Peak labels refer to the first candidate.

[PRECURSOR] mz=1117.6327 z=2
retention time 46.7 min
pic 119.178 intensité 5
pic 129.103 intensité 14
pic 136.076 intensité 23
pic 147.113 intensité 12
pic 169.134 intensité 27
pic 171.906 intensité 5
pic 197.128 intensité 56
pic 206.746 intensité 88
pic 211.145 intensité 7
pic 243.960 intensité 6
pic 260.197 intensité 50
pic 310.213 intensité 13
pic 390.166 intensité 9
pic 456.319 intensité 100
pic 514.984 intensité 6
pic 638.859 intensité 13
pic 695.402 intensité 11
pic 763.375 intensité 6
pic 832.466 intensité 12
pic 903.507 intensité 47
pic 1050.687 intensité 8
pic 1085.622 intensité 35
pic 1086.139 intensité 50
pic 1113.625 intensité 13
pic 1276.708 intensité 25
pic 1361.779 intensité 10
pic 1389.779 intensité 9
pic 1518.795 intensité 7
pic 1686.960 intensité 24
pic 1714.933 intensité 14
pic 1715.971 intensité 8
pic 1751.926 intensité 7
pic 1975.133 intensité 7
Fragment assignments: 129.103: y1-H2O, 136.076: imm Y, 147.113: y1, 169.134: PV-CO internal, 197.128: PV internal, 211.145: PL internal, 260.197: y2, 310.213: IPV internal, 456.319: y4, 638.859: b11²⁺, 695.402: b12²⁺, 763.375: PLYLEM(+15.99) internal, 832.466: b7, 903.507: b8, 1113.625: b10, 1276.708: b11, 1389.779: b12
Leading candidate: IRNLTYAAPLYLEM(+15.99)IPVIK
Est. probability: 0.90
Modified residues: oxidation on M14
Elemental formula: C105H172N24O27S
Share of listed intensity explained: 60%
From protein: DNA-directed RNA polymerase subunit beta (PF1564, Q8U0M3)
Protein positions: 91-109
Measured neutral mass: 2233.251 Da
Order not fixed by the main ion series: I1-A7, P9-L10, E13-I15, P16-V17

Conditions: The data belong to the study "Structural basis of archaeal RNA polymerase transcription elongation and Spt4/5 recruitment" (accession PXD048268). Origin (species): Pyrococcus furiosus. Experimental condition: material: His-tag affinity eluate from cell lysate; genotype: His-tagged rpoD (RNA polymerase subunit D); treatment: pulldown bait: His-tagged RNA polymerase; time: 12 hours growth; medium: half-strength SME with yeast extract, peptone, pyruvate; setting: 95 °C, anaerobic. Proteins were proteolysed with trypsin. Spectra were acquired on Q Exactive HF.